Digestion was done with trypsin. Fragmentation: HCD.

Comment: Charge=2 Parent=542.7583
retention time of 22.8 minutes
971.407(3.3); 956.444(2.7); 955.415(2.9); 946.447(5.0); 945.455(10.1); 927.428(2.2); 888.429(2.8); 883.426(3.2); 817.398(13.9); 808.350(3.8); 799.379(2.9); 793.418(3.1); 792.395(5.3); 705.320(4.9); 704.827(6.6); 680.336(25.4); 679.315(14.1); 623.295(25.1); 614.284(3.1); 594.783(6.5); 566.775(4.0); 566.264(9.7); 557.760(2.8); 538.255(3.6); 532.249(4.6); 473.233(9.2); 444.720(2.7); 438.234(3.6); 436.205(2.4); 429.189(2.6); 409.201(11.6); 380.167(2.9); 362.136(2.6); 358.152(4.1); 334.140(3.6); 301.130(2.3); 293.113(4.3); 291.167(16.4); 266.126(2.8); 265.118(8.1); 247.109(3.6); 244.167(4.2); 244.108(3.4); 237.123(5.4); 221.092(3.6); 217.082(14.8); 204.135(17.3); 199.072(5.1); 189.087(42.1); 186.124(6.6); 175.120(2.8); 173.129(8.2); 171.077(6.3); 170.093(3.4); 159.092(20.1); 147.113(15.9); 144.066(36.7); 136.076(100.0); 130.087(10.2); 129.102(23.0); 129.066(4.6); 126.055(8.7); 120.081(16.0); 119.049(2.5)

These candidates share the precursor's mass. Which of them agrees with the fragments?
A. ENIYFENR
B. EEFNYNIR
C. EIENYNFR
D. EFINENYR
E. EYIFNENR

E.

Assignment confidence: fairly confident
Matched peaks: {"immonium Y": 136.076, "immonium F": 120.081, "y5": 679.315, "a2": 265.118, "y6": 792.395, "y4": 532.249, "b2": 293.113, "y1": 175.120}